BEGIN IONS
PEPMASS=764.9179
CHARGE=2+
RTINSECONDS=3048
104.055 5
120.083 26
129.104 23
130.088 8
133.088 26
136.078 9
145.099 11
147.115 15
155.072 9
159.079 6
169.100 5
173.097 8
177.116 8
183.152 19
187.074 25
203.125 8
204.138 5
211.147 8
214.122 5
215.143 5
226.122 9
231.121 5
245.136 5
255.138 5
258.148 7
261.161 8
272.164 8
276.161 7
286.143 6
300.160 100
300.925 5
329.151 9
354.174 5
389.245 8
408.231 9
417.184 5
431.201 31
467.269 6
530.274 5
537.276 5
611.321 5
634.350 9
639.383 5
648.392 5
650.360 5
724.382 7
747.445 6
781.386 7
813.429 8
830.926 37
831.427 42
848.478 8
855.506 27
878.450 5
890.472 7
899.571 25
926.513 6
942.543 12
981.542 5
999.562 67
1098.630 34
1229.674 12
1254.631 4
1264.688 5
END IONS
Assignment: DALMVGSPQQIIEK, probability 99%
PTMs: none; Matched intensity: 52%; Cleavages seen: 9 of 13; Order not shown by the fragments: D1-A2, P8-I11
Explained peaks:
y1: 147.12
y2: 276.16
y3: 389.25
y7: 855.51
y8: 942.54
y9: 999.56
y10: 1098.63
y11: 1229.67
b2: 187.07
b3: 300.16
b4: 431.20
b5: 530.27
y1-H2O: 129.10
y1-NH3: 130.09
y2-H2O: 258.15
y9-H2O: 981.54
a2: 159.08
a3: 272.16
internal MV-CO: 203.13
internal PQ: 226.12
internal MV: 231.12
internal LM: 245.14
internal PQQI: 467.27
Imm-M: 104.06

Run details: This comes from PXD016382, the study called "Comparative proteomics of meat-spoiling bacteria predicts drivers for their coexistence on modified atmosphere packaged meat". Conditions of this sample: material: bacterial cells; medium: meat simulation medium; time: exponential growth phase. The sample was digested using trypsin. Measured on Q Exactive HF-X (HCD).